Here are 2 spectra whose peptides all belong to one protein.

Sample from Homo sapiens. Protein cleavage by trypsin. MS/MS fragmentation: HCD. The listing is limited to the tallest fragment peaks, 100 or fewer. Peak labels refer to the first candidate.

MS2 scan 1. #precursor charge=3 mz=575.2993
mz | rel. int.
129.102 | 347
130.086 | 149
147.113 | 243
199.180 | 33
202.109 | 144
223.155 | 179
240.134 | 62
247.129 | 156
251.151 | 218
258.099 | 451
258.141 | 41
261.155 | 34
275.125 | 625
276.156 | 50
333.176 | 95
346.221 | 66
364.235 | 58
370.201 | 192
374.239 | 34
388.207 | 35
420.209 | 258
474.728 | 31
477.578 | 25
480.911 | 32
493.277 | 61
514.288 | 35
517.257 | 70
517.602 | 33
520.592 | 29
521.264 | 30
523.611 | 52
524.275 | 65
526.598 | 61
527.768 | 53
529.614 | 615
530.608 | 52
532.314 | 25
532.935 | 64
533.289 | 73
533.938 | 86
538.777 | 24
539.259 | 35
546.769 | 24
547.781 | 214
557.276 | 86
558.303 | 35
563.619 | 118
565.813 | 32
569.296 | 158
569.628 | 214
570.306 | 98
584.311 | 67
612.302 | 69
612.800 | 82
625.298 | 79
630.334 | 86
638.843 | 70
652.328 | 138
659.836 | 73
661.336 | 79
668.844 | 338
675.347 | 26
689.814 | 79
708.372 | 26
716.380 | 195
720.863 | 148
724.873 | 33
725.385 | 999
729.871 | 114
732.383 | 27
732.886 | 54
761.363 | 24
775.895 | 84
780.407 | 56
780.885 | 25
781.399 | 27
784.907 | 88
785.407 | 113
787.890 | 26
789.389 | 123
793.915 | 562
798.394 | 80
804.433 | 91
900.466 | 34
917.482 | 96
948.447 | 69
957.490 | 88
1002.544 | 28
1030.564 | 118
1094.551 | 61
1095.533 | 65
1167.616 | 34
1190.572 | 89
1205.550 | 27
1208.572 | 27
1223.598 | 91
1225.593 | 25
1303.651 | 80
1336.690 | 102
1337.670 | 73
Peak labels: 725.39 y12^2+; 275.13 b2; 529.61 y13^3+; 793.92 y13^2+; 129.10 y1-H2O; 668.84 y11^2+; 420.21 y4; 147.11 y1; 251.15 b4^2+; 547.78 y9^2+; 569.63 precursor-NH3^3+; 716.38 y12-H2O^2+; 370.20 b3-H2O; 569.30 precursor-H2O^3+; 247.13 a2; 130.09 y1-NH3; 789.39 b13^2+; 785.41 y13-NH3^2+; 1336.69 y11; 333.18 y3; 1223.60 y10; 957.49 y8; 784.91 y13-H2O^2+; 630.33 b5; 557.28 y5; 612.80 y10^2+ isotope; 659.84 y11-H2O^2+; 612.30 y10^2+; 584.31 b9^2+; 493.28 HLIE internal; 1094.55 y9; 364.24 HLI internal; 527.77 b8^2+; 276.16 y2; 258.14 y2-H2O; 388.21 b3; 539.26 y5-H2O; 1167.62 b9; 724.87 b12^2+; 780.89 b13-NH3^2+; 538.78 y9-H2O^2+
Peptide call: HHLIEHMRLHSGEK
Probability correct: 0.99

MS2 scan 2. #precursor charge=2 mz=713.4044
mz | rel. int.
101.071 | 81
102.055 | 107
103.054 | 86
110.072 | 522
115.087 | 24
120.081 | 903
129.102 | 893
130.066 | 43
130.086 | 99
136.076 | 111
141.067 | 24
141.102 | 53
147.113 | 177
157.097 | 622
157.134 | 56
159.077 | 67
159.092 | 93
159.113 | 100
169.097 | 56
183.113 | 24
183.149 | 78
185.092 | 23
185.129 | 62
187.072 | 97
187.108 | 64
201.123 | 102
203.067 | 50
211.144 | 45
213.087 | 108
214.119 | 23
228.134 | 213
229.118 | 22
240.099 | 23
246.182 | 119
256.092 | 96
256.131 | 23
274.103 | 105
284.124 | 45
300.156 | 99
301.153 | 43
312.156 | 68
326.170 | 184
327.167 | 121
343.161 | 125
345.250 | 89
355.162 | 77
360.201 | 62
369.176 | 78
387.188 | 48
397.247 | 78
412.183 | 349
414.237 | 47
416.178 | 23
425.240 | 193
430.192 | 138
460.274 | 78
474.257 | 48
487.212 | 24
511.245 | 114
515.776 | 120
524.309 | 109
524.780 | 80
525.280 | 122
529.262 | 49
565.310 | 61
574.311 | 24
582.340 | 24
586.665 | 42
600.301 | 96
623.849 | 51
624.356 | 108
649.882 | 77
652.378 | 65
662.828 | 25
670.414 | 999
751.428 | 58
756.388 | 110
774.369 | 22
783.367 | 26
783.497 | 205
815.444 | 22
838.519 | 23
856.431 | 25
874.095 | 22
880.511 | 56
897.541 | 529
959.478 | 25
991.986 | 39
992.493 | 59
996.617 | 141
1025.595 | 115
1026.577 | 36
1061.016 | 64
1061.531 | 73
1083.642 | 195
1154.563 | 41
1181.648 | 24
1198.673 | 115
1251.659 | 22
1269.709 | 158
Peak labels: 670.41 y6; 129.10 a1; 157.10 b1; 897.54 y8; 412.18 b4-H2O; 228.13 b2; 783.50 y7; 1083.64 y10; 425.24 PLDV internal; 326.17 PLD internal; 147.11 y1; 1269.71 y12; 996.62 y9; 430.19 b4; 343.16 b3; 246.18 y2; 1198.67 y11; 756.39 b7; 524.31 PLDVV internal; 274.10 ADS internal; 201.12 LD-CO internal; 159.11 SV-CO internal; 130.09 y1-NH3; 187.07 AD internal; 256.09 ADS-H2O internal; 345.25 y3; 460.27 y4; 183.15 LP-CO internal; 159.08 AD-CO internal; 187.11 SV internal; 880.51 y8-NH3; 169.10 SV-H2O internal; 203.07 DS internal; 529.26 b5; 414.24 SVNL internal; 211.14 LP internal; 301.15 SVN internal; 1181.65 y11-NH3; 416.18 DSVN internal; 214.12 VN internal; 229.12 LD internal
Peptide call: (+43.01)-IADSVNLPLDVVK
Probability correct: 0.99

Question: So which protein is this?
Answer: Zinc finger E-box-binding homeobox 1 (ZEB1, P37275).

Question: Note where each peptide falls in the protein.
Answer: IADSVNLPLDVVK (614-626), HHLIEHMRLHSGEK (945-958).

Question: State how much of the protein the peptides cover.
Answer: They account for 27 of the protein's 1124 residues (2%).